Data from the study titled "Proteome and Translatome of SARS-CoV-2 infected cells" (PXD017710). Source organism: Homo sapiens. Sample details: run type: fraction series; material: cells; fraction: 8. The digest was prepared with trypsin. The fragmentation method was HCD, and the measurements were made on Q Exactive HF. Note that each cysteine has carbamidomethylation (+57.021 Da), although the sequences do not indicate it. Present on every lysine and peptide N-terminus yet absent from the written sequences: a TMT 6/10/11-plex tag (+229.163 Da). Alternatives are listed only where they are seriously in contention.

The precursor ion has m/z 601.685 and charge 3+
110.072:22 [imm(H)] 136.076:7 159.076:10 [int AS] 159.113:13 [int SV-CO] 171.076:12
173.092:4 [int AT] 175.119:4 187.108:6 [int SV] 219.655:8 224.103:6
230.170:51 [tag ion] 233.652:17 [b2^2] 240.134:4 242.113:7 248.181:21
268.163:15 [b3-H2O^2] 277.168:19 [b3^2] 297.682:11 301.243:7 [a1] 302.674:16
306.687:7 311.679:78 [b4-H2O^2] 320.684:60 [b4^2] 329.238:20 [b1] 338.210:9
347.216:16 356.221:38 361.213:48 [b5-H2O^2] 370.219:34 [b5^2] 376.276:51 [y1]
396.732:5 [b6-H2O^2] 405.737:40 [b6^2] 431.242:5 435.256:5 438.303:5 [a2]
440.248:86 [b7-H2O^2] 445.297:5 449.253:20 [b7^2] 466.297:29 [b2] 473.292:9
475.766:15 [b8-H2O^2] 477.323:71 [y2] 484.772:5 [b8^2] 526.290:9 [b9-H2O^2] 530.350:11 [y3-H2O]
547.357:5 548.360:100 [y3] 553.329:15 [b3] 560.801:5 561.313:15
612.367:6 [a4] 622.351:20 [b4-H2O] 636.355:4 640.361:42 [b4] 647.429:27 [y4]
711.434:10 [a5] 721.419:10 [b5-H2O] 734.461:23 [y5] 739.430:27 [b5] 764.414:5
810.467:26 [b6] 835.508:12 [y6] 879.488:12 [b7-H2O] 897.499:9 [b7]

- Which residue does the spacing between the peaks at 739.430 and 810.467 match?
  The interval measures 71.037 and matches alanine (A), residue mass 71.037.

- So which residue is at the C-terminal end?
  The residue is lysine (K).

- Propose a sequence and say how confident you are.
  VHSSVASATSVATK 99%

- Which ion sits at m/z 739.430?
  You are looking at b5 at m/z 739.430, which corresponds to the first 5 residues (VHSSV), charge 1+.

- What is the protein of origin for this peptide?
  Ornithine aminotransferase, mitochondrial (OAT, P04181), residues 18 to 31.

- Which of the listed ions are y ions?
  y1, y2, y3, y4, y5 and y6.

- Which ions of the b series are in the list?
  b1, b2, b3, b4, b5, b6, b7 and b8.